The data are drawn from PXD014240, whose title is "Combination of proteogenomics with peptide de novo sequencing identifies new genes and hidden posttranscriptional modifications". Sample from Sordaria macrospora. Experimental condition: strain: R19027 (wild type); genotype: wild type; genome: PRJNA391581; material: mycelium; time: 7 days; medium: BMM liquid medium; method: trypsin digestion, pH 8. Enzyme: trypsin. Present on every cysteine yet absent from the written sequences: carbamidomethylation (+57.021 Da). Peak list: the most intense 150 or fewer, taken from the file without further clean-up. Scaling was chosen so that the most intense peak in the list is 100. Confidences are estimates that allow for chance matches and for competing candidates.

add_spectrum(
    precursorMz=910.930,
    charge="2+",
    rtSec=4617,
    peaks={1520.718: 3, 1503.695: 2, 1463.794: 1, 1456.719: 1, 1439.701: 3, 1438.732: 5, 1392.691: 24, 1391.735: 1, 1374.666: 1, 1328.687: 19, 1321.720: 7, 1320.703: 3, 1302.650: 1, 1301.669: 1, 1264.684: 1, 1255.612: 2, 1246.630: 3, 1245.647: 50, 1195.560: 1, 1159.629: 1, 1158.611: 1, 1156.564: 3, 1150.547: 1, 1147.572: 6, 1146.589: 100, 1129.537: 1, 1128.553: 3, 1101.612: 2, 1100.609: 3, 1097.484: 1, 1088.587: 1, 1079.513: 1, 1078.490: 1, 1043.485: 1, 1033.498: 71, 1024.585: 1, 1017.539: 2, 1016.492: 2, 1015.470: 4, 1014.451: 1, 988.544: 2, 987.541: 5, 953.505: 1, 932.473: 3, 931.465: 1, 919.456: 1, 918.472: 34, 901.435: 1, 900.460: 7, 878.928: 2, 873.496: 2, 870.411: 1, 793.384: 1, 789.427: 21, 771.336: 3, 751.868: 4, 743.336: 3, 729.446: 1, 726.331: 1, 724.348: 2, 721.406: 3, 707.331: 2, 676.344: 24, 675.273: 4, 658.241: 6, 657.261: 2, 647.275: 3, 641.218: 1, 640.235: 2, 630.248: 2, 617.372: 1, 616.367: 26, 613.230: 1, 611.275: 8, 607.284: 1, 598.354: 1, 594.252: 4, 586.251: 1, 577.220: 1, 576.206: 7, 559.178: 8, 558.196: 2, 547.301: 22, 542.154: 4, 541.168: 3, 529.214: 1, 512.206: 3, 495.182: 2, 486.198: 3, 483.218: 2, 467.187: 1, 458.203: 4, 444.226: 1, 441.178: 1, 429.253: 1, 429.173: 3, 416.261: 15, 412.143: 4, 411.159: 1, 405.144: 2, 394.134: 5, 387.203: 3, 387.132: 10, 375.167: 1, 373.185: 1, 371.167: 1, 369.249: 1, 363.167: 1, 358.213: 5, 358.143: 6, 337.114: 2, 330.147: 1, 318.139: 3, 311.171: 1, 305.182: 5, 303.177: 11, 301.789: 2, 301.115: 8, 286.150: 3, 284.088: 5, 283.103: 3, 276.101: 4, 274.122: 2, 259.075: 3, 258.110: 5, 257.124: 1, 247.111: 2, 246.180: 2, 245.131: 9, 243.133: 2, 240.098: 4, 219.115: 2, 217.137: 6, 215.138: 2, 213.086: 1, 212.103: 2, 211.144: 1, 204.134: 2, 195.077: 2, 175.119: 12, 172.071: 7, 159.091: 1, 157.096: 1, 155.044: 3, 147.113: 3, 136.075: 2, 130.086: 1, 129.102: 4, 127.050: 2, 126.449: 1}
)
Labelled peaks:
  175.119 y1 +R
  303.177 y2 +Q
  416.261 y3 +L
  547.301 y4 +M
  676.344 y5 +E
  789.427 y6 +L
  918.472 y7 +E
  1033.498 y8 +D
  1146.589 y9 +L
  1245.647 y10 +V
  1392.691 y11 +M[Oxidation]
  172.071 b2 +GN
  301.115 b3 +E
  429.173 b4 +Q
  576.206 b5 +M[Oxidation]
  675.273 b6 +V
  286.150 y2-NH3
  900.460 y7-H2O
  1328.687 y11-CH4SO
  1374.666 y11-H2O
  751.868 y12-H2O²⁺
  155.044 b2-NH3
  283.103 b3-H2O
  284.088 b3-NH3
  411.159 b4-H2O
  412.143 b4-NH3
  512.206 b5-CH4SO
  558.196 b5-H2O
  559.178 b5-NH3
  611.275 b6-CH4SO
  657.261 b6-H2O
  771.336 b7-NH3
  878.928 precursor-CH4SO²⁺
  215.138 int(EL-CO)
  219.115 int(M[Oxidation]V-CO)
  240.098 int(EQ-H2O)
  243.133 int(EL)
  247.111 int(M[Oxidation]V)
  258.110 int(EQ)
  276.101 int(QM[Oxidation])
  375.167 int(QM[Oxidation]V)
  387.132 int(EQM[Oxidation]-H2O)
  405.144 int(EQM[Oxidation])
Assignment: GNEQM[Oxidation]VLDELEMLQR (high, 99%)
Modifications: oxidation on M5 | Monoisotopic mass: 1819.8444 Da | Intensity explained: 67% | From protein: calcium/calmodulin-dependent protein kinase (SMACR_04619, A0A8S9A796) | Protein positions: 59-73 | Organism: Sordaria macrospora | Residues the ladder does not order: G1-N2
Probably mixed in: MLIAAGYINGSIPTITGK (2+, m/z 910.50): y1 147.113, y2 204.134, b2 245.131, y3 305.182, b3 358.213, b4 429.253, y6 616.367, y7 729.446, y10 987.541